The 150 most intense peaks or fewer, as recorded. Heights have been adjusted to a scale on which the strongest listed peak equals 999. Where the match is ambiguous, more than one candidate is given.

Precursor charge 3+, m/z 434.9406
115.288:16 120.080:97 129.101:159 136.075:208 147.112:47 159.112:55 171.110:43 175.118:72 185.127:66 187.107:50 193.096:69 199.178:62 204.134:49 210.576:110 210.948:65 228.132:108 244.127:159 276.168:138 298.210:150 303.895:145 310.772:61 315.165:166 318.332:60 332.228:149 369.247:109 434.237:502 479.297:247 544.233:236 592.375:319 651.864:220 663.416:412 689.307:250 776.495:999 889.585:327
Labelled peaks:
m/z 147.112: y1
m/z 204.134: y2
m/z 332.228: y3
m/z 479.297: y4
m/z 592.375: y5
m/z 663.416: y6
m/z 776.495: y7
m/z 889.585: y8
m/z 187.107: b2
m/z 244.127: b3
m/z 129.101: y1-H2O
m/z 159.112: a2
m/z 171.110: internal VA
m/z 185.127: internal AL
m/z 228.132: internal GVA
m/z 276.168: internal FK
m/z 298.210: internal ALL
m/z 315.165: internal SGVA
m/z 369.247: internal ALLA
m/z 120.080: imm(F)
ID: VSGVALLALFKGK [99%]
Calculated monoisotopic mass: 1301.8071 Da
Matched intensity: 65%
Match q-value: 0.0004
Protein match: 40S ribosomal protein S23 (PPAR00522_LOCUS13621, A0A7S0V388)
Order taken from the database: V1-S2, V4-A5

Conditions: The biological material was derived from Polytomella sp. SAG 198.80. The study asks which metabolic pathways let the non-photosynthetic green alga Polytomella sp. assimilate butyrate, a volatile fatty acid found in dark fermentation effluents. Cells were grown on acetate or butyrate at 1 gC/L, sampled in exponential phase and compared by label-free quantitative proteomics, with three biological replicates per carbon source. Proteolytic enzyme: trypsin. Tandem mass spectra were obtained on Q Exactive HF.